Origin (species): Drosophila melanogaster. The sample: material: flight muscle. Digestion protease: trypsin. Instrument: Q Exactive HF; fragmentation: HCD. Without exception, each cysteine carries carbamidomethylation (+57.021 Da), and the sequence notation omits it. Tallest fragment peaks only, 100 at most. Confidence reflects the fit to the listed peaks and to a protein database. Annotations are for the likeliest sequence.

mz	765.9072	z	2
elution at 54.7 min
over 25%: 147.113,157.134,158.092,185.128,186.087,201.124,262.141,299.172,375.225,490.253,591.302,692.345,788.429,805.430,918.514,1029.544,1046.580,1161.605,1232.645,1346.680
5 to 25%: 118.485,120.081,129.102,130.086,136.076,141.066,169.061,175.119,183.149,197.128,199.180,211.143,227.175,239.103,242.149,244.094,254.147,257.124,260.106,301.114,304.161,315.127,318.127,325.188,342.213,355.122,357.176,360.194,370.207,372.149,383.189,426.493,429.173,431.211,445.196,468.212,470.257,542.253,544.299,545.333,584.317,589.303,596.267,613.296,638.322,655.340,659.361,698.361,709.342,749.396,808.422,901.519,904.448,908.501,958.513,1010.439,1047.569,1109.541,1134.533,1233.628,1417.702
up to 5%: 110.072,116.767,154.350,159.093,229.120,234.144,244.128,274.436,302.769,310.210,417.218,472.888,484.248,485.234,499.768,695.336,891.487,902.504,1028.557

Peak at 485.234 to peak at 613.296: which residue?
Here the gap is 128.062, a match for glutamine (Q) with its residue mass of 128.059.

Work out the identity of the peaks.
147.113 y1 +K; 262.141 y2 +D; 375.225 y3 +I; 490.253 y4 +D; 591.302 y5 +T; 692.345 y6 +T; 805.430 y7 +L; 918.514 y8 +L; 1046.580 y9 +Q; 1161.605 y10 +D; 1232.645 y11 +A; 1346.680 y12 +N; 1417.702 y13 +A; 185.128 b2 +IA; 299.172 b3 +N; 370.207 b4 +A; 485.234 b5 +D; 613.296 b6 +Q; 129.102 y1-H2O; 130.086 y1-NH3; 244.128 y2-H2O; 1028.557 y9-H2O; 1029.544 y9-NH3; 468.212 b5-NH3; 596.267 b6-NH3; 709.342 b7-NH3; 157.134 a2; 342.213 a4; 158.092 internal-AN-CO; 186.087 internal-AN; 199.180 internal-LL-CO; 201.124 internal-DI-CO; 227.175 internal-LL; 229.120 internal-DI; 242.149 internal-QL; 244.094 internal-DQ; 257.124 internal-ANA; 301.114 internal-NAD; 315.127 internal-ADQ; 318.127 internal-TTD; 357.176 internal-DQL; 372.149 internal-ANAD; 429.173 internal-NADQ; 431.211 internal-LTTD; 445.196 internal-TDID

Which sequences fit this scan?
1) IANADQLLTTDIDK	0.99

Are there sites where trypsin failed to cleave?
Missed sites: 0.